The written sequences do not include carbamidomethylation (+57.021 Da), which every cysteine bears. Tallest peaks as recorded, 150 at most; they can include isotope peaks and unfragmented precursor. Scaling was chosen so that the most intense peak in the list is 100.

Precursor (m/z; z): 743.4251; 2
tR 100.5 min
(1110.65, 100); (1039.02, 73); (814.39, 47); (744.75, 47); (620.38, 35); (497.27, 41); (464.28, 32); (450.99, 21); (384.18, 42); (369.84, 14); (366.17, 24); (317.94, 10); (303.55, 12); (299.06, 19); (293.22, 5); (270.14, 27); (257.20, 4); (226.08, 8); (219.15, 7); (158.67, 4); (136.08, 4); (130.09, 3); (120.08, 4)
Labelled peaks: y_4 464.28 | y_6 +GV 620.38 | b_2 +[Formyl]-LQ 270.14 | b_3 +N 384.18 | b_4 +L 497.27 | y_1-NH3 130.09 | b_3-H2O 366.17 | immonium F 120.08
Sequences that fit:
1. [Formyl]-LQNLLQQGVFVAK [low, 40%]
Neutral mass: 1484.836 Da

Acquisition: The biological source of the sample is Chlamydomonas reinhardtii. Cleavage enzyme: trypsin. Acquisition instrument: Q Exactive HF.